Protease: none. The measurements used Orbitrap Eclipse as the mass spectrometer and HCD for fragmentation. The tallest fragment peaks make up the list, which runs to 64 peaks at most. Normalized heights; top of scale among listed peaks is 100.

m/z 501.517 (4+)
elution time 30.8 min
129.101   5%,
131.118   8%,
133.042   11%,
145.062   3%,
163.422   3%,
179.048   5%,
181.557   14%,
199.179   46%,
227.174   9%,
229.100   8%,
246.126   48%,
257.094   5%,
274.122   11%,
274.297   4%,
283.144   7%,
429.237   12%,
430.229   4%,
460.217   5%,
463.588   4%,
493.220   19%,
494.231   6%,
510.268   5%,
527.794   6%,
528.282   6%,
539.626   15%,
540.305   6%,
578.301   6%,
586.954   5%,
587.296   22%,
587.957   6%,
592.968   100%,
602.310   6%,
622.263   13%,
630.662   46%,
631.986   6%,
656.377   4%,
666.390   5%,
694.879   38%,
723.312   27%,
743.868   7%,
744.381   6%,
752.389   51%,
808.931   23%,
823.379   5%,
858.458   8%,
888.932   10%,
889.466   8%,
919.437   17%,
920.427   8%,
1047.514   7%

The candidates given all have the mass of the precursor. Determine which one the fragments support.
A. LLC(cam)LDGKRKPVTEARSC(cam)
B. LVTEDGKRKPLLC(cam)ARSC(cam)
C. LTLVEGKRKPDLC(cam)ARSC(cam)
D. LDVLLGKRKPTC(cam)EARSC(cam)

A

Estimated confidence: 99%
Labelled peaks: y1 (179.048), y4 (493.220), y5 (622.263), y6 (723.312), y8 (919.437), y8^2 (460.217), y9 (1047.514), y10^2 (602.310), y12^2 (694.879), y12^3 (463.588), y13^2 (752.389), y14^2 (808.931), y14^3 (539.626), y15^2 (888.932), y15^3 (592.968), y16^3 (630.662), b2 (227.174), y13-NH3^2 (743.868), a2 (199.179), internal LC(cam)-CO (246.126), internal LC(cam) (274.122), imm. C(cam) (133.042)